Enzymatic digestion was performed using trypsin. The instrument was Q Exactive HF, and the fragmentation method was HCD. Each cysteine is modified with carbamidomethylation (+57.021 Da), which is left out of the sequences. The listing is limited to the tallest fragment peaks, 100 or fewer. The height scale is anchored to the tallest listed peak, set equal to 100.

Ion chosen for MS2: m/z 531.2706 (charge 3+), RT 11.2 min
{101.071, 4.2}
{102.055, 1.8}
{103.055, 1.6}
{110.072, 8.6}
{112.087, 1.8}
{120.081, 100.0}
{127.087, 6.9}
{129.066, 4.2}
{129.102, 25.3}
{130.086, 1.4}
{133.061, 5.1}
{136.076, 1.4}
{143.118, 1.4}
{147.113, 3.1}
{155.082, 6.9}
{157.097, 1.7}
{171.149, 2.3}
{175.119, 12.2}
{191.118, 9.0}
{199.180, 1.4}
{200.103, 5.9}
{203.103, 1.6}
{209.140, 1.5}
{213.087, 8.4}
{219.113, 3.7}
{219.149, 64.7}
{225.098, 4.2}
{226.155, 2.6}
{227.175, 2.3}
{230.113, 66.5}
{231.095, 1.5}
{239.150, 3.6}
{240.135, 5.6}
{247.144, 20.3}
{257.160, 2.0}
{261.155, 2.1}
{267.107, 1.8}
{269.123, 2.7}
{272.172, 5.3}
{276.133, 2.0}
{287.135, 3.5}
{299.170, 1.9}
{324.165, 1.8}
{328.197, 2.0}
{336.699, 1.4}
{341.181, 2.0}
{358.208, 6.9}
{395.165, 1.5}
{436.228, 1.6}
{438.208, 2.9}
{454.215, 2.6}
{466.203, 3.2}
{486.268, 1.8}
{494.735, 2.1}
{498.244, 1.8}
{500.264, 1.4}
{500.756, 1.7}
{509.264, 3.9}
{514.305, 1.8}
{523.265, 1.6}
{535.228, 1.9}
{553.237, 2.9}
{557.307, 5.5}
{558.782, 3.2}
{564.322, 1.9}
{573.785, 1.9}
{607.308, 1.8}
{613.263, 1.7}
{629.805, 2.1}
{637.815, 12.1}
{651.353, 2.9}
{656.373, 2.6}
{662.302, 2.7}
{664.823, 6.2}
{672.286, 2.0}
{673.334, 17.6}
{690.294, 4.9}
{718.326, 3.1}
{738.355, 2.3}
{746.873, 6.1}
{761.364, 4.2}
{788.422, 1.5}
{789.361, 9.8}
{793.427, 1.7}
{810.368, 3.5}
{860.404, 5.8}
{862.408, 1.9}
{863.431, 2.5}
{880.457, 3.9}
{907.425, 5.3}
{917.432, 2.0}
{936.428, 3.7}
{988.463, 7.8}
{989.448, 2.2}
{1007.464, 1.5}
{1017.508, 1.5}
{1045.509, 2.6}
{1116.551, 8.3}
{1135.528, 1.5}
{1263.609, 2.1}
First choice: VFAGAEHSHVAQKPN
Estimated probability: 99%
Other contenders: -
Mods: none; Chemical formula: C70H106N22O21; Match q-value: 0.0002; Residues whose order the peaks leave open: G4-A5
Ions assigned:
101.07  imm. Q
102.06  imm. E
110.07  imm. H
120.08  imm. F
129.07  int AG
133.06  y1
191.12  int FA-CO
200.10  int AQ
213.09  y2-NH3
219.11  int FA
219.15  a2
225.10  int HS
226.16  int KP
230.11  y2
247.14  b2
257.16  int QK
267.11  int EH
276.13  int FAG
299.17  int VAQ
324.17  int SHV
328.20  int AQK
341.18  y3-NH3
358.21  y3
395.17  int GAEH
436.23  int HVAQ
486.27  y4
500.26  y9-H2O^2
500.76  y9-NH3^2
509.26  y9^2
557.31  y5
573.79  y10^2
637.82  y12^2
656.37  y6
664.82  y13-NH3^2
673.33  y13^2
738.36  y14-NH3^2
746.87  y14^2
793.43  y7
863.43  y8-NH3
880.46  y8
936.43  b9